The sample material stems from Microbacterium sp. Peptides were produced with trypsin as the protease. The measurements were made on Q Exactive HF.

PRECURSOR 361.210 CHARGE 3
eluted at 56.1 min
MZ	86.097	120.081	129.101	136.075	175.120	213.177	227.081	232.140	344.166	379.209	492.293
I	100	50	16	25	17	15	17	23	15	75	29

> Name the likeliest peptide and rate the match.
1. LKGYQLFGR | 0.99

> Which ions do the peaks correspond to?
- 86.097: imm. L/I
- 120.081: imm. F
- 136.075: imm. Y
- 175.120: y1+
- 232.140: y2+
- 379.209: y3+
- 492.293: y4+

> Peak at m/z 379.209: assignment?
That's y3+ at m/z 379.209, in other words the last 3 residues (FGR), charge 1+.

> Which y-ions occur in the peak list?
y1, y2, y3 and y4.